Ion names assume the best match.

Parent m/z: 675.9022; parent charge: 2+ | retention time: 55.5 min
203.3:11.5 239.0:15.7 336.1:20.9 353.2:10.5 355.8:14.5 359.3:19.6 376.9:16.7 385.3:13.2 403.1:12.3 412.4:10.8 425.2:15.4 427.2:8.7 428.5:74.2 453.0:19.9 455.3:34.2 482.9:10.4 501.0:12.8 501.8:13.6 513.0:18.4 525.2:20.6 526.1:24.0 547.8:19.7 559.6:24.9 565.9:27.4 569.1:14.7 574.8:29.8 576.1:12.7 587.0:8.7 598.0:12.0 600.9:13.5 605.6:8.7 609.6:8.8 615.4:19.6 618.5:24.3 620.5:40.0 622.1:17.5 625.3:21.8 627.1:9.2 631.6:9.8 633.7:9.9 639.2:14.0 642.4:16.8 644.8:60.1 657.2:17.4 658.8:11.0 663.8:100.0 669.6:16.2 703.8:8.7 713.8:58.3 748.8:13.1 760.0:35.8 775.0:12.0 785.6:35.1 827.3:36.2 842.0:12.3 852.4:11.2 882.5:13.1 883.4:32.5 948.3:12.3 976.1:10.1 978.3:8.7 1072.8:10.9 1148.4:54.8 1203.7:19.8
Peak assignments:
403.1 → b4
525.2 → y9++
565.9 → b5
574.8 → y10++
625.3 → y11++
785.6 → y7
948.3 → y8
978.3 → b9
1148.4 → y10
Candidate peptides: {"TTVTYLVEAILK": "probable"}
Modifications: none
Precursor mass error: +6.8 ppm
Share of listed intensity explained: 16%
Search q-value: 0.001
Taxon: Trichococcus patagoniensis
Order not shown by the fragments: L6-A9, I10-K12

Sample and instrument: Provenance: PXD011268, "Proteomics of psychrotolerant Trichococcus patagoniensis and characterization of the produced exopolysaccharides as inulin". Sample source (organism): Trichococcus patagoniensis. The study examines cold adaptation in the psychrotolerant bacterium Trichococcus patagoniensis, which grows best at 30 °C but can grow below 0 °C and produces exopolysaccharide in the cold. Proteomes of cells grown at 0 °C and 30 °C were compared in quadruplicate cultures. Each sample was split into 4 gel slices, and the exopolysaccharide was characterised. The sample: strain: DSM 18806T; material: cells; treatment: growth at 0 °C; extract: French press lysate, in-gel tryptic digest; fraction: gel slice b. Proteins were cut into peptides with trypsin. Which instrument and fragmentation? LTQ Orbitrap and CID. Fragment masses are of low resolution, good to about 0.5 m/z.